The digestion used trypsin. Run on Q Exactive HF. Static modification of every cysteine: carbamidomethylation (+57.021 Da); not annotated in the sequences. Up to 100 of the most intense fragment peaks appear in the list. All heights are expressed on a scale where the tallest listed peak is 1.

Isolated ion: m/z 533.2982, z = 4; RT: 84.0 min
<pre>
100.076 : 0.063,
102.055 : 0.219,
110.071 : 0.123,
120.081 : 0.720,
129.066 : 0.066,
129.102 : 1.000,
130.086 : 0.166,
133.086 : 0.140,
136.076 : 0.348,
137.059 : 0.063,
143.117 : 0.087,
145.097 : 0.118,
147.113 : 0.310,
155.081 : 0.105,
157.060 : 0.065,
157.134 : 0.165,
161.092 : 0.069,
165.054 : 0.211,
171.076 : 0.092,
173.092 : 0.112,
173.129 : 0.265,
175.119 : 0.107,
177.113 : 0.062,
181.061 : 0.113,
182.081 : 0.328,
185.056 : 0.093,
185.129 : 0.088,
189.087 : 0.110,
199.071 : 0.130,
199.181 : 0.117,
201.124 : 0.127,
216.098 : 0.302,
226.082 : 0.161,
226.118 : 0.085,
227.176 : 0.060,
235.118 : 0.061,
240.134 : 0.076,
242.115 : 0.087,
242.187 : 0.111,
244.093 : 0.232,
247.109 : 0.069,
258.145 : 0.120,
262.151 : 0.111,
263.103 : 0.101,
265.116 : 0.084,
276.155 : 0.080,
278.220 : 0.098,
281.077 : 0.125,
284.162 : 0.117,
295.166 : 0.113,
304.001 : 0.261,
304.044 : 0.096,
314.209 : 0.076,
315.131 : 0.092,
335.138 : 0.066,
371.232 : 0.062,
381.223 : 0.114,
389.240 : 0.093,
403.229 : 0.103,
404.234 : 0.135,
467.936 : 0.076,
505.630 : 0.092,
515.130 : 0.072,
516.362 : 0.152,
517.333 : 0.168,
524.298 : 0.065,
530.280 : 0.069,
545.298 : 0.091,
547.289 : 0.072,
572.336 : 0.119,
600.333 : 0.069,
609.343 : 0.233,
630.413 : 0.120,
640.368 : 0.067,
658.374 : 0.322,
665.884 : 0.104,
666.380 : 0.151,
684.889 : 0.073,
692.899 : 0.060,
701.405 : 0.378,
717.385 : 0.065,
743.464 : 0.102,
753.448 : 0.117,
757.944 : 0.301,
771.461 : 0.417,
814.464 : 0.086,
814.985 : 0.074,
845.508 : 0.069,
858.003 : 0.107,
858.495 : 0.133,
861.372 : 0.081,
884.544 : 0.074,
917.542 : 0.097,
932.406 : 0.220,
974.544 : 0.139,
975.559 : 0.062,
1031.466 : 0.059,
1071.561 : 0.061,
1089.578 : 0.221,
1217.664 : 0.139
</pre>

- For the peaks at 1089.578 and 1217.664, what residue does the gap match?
  Gap: 128.086 | Match: lysine (K) | Residue mass: 128.095

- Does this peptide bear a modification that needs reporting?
  Negative.

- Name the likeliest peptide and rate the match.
  NEATSLLAIKDSEQLKLEK
How sure: 99%
Other contenders: none

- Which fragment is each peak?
  102.055 (Imm-E), 129.102 (y1-H2O+), 130.086 (y1-NH3+), 147.113 (y1+), 216.098 (a2+), 226.082 (b2-H2O+), 244.093 (b2+), 258.145 (y2-H2O+), 276.155 (y2+), 314.209 (int(SLL)), 315.131 (b3+), 371.232 (y3-H2O+), 389.240 (y3+), 467.936 (y12+++), 505.630 (y13+++), 517.333 (y4+), 545.298 (y9++), 572.336 (y15+++), 600.333 (y10-H2O++), 609.343 (y10++), 630.413 (y5+), 665.884 (y11++), 666.380 (y11++ iso1), 701.405 (y12++), 757.944 (y13++), 858.003 (y15++), 974.544 (y8+), 1071.561 (y9-H2O+), 1089.578 (y9+), 1217.664 (y10+)

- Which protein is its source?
  C4-dicarboxylate transporter DcuA (HCBAA847_2141, A0AAI8QHT3), residues 279 to 297.